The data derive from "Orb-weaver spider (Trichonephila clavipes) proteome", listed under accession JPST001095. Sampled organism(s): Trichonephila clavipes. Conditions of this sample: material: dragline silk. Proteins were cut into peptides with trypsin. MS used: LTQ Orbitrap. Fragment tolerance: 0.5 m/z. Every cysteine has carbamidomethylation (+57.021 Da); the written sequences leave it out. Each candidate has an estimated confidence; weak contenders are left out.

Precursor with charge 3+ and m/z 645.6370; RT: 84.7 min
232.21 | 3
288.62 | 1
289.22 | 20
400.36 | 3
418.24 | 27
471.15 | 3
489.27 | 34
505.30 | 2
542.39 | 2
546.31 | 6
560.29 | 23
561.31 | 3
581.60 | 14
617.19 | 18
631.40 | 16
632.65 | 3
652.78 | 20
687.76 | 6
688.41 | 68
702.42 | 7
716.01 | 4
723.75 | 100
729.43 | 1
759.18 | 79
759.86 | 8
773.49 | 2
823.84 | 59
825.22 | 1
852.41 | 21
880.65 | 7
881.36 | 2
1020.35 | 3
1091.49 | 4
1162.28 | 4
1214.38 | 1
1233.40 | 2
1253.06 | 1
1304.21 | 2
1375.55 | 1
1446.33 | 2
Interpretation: GGYGGLGGGSDAAAAAAAAAEGGR
Certainty: 99%
Modified residues: none
Elemental formula: C78H123N27O31
Theoretical neutral mass: 1933.8878 Da
Error: +0.7 ppm
Intensity explained: 92%
Backbone bonds with an ion: 11 of 23
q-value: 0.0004
From protein: Major ampullate spidroin 3B variant 2 (MaSp3B2, A0A8X7BMF5)
Protein's organism: Trichonephila clavipes
Order not fixed by the main ion series: G1-L6, G7-A13, G23-R24
What each peak is:
232.21 → y(2)
289.22 → y(3)
400.36 → y(4)-H2O
418.24 → y(4)
489.27 → y(5)
505.30 → b(6)
546.31 → b(14)++
560.29 → y(6)
561.31 → y(6) 13C
581.60 → b(15)++
617.19 → b(16)++
631.40 → y(7)
652.78 → b(17)++
688.41 → b(18)++
702.42 → y(8)
716.01 → y(18)++
723.75 → b(19)++
759.18 → b(20)++
773.49 → y(9)
823.84 → b(21)++
852.41 → b(22)++
1020.35 → b(13)
1091.49 → b(14)
1375.55 → b(18)